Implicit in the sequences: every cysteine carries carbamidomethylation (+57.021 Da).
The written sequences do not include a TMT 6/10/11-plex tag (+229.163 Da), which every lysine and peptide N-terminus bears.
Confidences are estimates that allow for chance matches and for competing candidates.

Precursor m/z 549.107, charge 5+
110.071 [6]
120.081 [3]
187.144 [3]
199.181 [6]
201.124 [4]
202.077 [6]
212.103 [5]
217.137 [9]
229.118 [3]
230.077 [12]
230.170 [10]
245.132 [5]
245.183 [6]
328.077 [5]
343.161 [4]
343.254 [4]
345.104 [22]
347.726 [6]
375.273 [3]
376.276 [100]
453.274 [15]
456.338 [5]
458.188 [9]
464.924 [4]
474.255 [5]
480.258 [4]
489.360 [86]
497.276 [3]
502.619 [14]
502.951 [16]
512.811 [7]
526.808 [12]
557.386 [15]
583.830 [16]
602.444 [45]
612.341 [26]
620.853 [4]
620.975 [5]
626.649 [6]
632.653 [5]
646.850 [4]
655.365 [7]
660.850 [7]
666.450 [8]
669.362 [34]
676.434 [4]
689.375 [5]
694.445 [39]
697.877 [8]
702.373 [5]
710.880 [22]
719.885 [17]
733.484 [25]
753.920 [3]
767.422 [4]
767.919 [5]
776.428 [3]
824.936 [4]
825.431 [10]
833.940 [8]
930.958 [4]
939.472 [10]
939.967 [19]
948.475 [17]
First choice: IITHPNFNGNTLDNDIMLIK (99%)
Modified residues: only the fixed ones
Chemical formula: C117[13C]8H203N29[15N]2O35S
Backbone bonds with an ion: 17 of 19
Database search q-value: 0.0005
From protein: Trypsin (P00761)
Position in protein: 78-97
Precursor neutral mass: 2740.499 Da
Order taken from the database: P5-N6, N14-D15
Peak labels:
y1 376.276
y2 489.360
y3 602.444
b4 694.445
b10^2 669.362
b9^2 612.341
y4 733.484
b11-18^2 710.880
internal-DND 345.104
b15-17^2 939.967
b15^2 948.475
b11^2 719.885
b8^2 583.830
b3 557.386
b6^2 453.274
internal-DN 230.077
b7^2 526.808
b15-18^2 939.472
whole tag 230.170
b13-17^2 825.431
internal-LDND 458.188
internal-IM-28 217.137
a4 666.450
b13^2 833.940
b10-17^2 660.850
immonium H 110.071
b4^2 347.726
y2^2 245.183
b2 456.338
internal-PN 212.103
b12-17^2 767.919
internal-IM 245.132
b1 343.254
b12-18^2 767.422
internal-LDN 343.161
b4-18 676.434
b13-18^2 824.936
internal-LD-28 201.124
b12^2 776.428
internal-LD 229.118
immonium F 120.081

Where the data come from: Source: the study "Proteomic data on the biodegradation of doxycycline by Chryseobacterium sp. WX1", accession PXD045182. Species of origin: Chryseobacterium sp. P567. Sample details: strain: WX1; material: cells; time: 24 h; medium: doxycycline degradation medium. Peptides were produced with trypsin as the protease. The mass spectrometer used was Orbitrap Exploris 480, with HCD as the fragmentation method.